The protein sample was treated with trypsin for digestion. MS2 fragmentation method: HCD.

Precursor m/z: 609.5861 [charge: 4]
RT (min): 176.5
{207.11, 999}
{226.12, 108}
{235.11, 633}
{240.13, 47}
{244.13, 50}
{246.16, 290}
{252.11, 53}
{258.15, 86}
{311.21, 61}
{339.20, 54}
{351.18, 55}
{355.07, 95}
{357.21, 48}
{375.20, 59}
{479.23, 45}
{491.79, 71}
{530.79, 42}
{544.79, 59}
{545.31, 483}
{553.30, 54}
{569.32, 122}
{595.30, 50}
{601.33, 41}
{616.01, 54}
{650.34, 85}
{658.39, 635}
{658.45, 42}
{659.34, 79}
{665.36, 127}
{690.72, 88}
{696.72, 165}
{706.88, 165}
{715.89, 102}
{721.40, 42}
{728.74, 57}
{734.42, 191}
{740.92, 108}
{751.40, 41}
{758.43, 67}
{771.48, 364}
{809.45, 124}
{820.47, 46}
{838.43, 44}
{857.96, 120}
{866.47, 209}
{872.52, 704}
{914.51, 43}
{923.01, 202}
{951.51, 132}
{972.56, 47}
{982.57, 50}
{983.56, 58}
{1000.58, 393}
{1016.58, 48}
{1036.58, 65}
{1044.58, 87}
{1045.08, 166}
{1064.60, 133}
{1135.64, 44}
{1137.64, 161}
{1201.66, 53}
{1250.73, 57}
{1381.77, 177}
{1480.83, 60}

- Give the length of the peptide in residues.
  Residue count: 22.

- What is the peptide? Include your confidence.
  * YALGSVLNHVMLHQTIIGLEAR [99%]

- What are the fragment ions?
  a2: 207.11
GSV-H2O internal: 226.12
b2: 235.11
LGS-H2O internal: 240.13
GSV internal: 244.13
y2: 246.16
NH internal: 252.11
LGS internal: 258.15
NHV internal: 351.18
LGSV internal: 357.21
y3: 375.20
y9-H2O++: 491.79
y5: 545.31
y10++: 569.32
y6: 658.39
y19+++: 696.72
y20+++: 734.42
y13++: 740.92
y7: 771.48
y14++: 809.45
y15-NH3++: 857.96
y15++: 866.47
y8: 872.52
y16-NH3++: 914.51
y16++: 923.01
y17++: 972.56
y9-H2O: 982.57
y9-NH3: 983.56
y9: 1000.58
y19++: 1044.58
y19++ isotope: 1045.08
y10: 1137.64
y11: 1250.73
y12: 1381.77
y13: 1480.83

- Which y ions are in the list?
  y2, y3, y5, y6, y7, y8, y9, y10, y11, y12, y13, y14, y15, y16, y17, y19 and y20.

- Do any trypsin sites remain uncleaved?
  Zero missed sites.